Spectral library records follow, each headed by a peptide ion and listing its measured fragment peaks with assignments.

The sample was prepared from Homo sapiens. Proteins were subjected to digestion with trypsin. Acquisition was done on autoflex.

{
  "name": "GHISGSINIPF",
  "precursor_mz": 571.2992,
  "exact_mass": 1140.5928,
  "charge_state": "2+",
  "mz": [210.101,217.083,248.158,263.135,272.168,284.192,285.150,308.166,340.191,345.156,366.174,384.196,385.174,388.152,399.244,401.721,422.216,430.716,448.196,452.219,453.281,497.221,501.283,516.290,517.278,521.244,529.283,530.330,539.257,541.340,599.306,615.362,624.349,628.344,628.360,634.268,652.337,658.334,658.368,678.317,705.393,722.360,738.381,746.399,748.374,766.383,769.338,770.361,794.394,797.340,802.444,834.446,851.480,860.441,871.402,879.462,881.453,899.532,910.425,924.370,959.510,970.493,1008.481,1030.542],
  "intensity": [0.029,0.046,0.034,0.148,0.063,0.059,0.050,0.082,0.031,0.108,0.030,0.030,0.031,0.028,0.057,0.057,0.033,0.028,0.033,0.033,0.073,0.028,0.069,1.000,0.046,0.050,0.040,0.035,0.052,0.037,0.030,0.375,0.033,0.051,0.039,0.104,0.094,0.029,0.033,0.032,0.037,0.033,0.062,0.250,0.060,0.229,0.081,0.032,0.033,0.040,0.157,0.029,0.037,0.689,0.031,0.143,0.037,0.064,0.066,0.044,0.302,0.039,0.030,0.079],
  "ion": ["","","","y2","","","","b3","","","","","","","","","","","","b5","","","","","","b6-H2O","","","b6","","","","","","","","b7","","","","","","a8","","b8-H2O","b8","","","","","","y8","","","","b9","","","","","b10-NH3","","",""]
}
Reliability: 99%

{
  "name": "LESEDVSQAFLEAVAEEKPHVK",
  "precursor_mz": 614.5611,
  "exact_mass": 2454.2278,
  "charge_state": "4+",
  "mz": [235.115,235.123,287.136,306.188,314.170,389.191,414.170,443.261,461.146,461.233,480.291,484.266,502.264,504.271,509.792,517.145,519.695,528.236,537.285,546.776,554.308,556.216,560.213,560.309,573.633,574.236,577.240,583.294,595.650,602.326,608.767,609.826,618.832,623.333,637.281,643.258,645.319,655.295,673.298,675.373,696.357,738.422,742.326,748.906,751.430,759.396,761.350,777.356,784.418,784.432,784.924,840.447,848.468,848.973,866.476,870.370,870.387,889.401,891.979,937.505,941.409,941.506,1036.574,1107.611],
  "intensity": [0.167,0.139,0.351,0.146,0.140,0.122,0.177,0.168,0.147,0.137,0.392,0.169,0.154,0.153,0.233,0.187,0.124,0.178,0.177,0.187,0.730,0.132,0.282,0.248,0.122,0.522,0.123,0.178,0.121,0.147,0.137,0.310,1.000,0.124,0.194,0.304,0.141,0.204,0.301,0.745,0.136,0.225,0.218,0.752,0.125,0.124,0.156,0.162,0.160,0.122,0.805,0.241,0.124,0.171,0.514,0.166,0.228,0.167,0.250,0.690,0.132,0.234,0.479,0.263],
  "ion": ["","","int. SQA","","int. LEA","","","","","","y4","","","","y9-H2O 2+","","","","","","y10 2+","b5-H2O","","","","b5","","","","","","y11-H2O 2+","y11 2+","","","","","b6-H2O","b6","y12 2+","","","b7-H2O","y13 2+","","","","","","y14 2+","","","y15 2+","y15 2+ M+1","y7","","b8-H2O","","y16 2+","y8","b9-H2O","y17 2+","y9","y10"]
}
Reliability: 99%